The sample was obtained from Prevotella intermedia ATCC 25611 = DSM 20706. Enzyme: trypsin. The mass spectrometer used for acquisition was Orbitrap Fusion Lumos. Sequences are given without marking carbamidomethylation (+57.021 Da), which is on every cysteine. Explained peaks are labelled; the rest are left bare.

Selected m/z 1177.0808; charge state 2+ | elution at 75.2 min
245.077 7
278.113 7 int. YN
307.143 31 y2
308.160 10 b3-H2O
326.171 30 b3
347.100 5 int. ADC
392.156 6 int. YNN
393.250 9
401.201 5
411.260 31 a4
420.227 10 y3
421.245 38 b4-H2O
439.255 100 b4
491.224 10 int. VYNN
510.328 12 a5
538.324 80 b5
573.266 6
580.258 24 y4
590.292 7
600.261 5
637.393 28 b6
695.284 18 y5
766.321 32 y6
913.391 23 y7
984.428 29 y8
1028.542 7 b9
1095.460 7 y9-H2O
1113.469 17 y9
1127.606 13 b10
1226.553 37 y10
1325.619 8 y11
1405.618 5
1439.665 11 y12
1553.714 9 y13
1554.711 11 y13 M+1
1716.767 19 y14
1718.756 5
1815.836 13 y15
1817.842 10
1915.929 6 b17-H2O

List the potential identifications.
[Gln->pyro-Glu]-QITLVVYNNVLEAFADCICK
How sure: near certain
Alternative assignments: -

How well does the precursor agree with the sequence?
Theoretical m/z = 1177.0820, thus error = -1.0 ppm.

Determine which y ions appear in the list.
y2, y3, y4, y5, y6, y7, y8, y9, y10, y11, y12, y13, y14 and y15.

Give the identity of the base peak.
The peak at m/z 439.255 is the ion b4, which here means the first 4 residues (QITL), charge 1+.

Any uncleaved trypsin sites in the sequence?
Zero.